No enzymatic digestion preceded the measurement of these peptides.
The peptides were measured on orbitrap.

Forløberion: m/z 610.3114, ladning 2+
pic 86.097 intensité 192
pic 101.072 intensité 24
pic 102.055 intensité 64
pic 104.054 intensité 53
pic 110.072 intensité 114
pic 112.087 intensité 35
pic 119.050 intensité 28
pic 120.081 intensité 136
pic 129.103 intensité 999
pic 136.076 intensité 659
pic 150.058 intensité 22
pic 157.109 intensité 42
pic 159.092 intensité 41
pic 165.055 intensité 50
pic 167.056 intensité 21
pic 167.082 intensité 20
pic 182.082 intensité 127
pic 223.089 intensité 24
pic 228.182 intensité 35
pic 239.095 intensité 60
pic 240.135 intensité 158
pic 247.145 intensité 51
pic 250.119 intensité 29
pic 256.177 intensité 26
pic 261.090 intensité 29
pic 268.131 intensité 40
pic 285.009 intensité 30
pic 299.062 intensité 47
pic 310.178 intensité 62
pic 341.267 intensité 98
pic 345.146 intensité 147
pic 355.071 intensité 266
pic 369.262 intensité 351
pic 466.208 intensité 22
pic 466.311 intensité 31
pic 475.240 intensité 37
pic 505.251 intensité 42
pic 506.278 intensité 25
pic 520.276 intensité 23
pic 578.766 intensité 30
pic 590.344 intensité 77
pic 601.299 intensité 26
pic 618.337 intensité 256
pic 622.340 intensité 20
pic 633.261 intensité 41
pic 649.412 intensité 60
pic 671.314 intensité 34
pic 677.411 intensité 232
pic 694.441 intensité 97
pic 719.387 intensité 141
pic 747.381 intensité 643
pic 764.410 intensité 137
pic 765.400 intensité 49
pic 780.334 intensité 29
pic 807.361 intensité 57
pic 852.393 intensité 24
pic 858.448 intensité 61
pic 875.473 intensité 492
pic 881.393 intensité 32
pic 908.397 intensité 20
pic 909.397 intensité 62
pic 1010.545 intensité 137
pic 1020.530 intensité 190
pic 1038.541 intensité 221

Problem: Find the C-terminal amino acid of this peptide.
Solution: Tyrosine, i.e. Y.

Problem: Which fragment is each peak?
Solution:
- 182.082: y1 +Y
- 345.146: y2 +Y
- 505.251: b4
- 618.337: b5 +L
- 747.381: b6 +E
- 875.473: b7 +K
- 1038.541: b8 +Y
- 858.448: b7-NH3
- 1020.530: b8-H2O
- 590.344: a5
- 719.387: a6
- 1010.545: a8
- 601.299: parent-H2O^2
- 86.097: L/I immonium
- 101.072: Q immonium
- 102.055: E immonium
- 112.087: R-NH3 immonium
- 136.076: Y immonium

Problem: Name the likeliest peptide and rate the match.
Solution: RQYGLEKYY
Estimated confidence: almost certain